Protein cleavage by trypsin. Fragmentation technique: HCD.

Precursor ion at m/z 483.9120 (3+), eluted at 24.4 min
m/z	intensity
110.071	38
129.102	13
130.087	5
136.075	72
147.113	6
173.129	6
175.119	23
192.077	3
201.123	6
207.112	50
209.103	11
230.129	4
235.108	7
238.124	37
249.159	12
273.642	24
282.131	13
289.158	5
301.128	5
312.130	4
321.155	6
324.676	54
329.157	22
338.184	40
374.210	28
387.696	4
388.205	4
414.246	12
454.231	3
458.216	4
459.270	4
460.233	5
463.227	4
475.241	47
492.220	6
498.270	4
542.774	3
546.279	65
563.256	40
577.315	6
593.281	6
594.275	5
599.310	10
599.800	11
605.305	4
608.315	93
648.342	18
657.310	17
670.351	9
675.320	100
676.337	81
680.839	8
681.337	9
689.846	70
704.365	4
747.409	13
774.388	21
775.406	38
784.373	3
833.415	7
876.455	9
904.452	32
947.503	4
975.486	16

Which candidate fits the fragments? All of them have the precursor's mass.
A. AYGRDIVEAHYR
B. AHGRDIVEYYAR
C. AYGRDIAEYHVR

Choose A, AYGRDIVEAHYR. Matches among the b and y ions: 19 for A, 3 for B and 9 for C.

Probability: 99%
Interpreted peaks: 110.071 is H immonium; 136.075 is Y immonium; 175.119 is y1+; 207.112 is a2+; 209.103 is int. AH; 235.108 is b2+; 238.124 is y3++; 273.642 is y4++; 282.131 is b5++; 301.128 is int. HY; 321.155 is y2-NH3+; 329.157 is y5-H2O++; 338.184 is y2+; 387.696 is y6++; 388.205 is b7++; 458.216 is y3-NH3+; 460.233 is y11+++; 475.241 is y3+; 492.220 is int. YGRD; 546.279 is y4+; 563.256 is b5+; 599.310 is y10-H2O++; 599.800 is y10-NH3++; 608.315 is y10++; 648.342 is a6+; 657.310 is y5-H2O+; 675.320 is y5+; 676.337 is b6+; 680.839 is y11-H2O++; 681.337 is y11-NH3++; 689.846 is y11++; 747.409 is a7+; 774.388 is y6+; 775.406 is b7+; 876.455 is a8+; 904.452 is b8+; 975.486 is b9+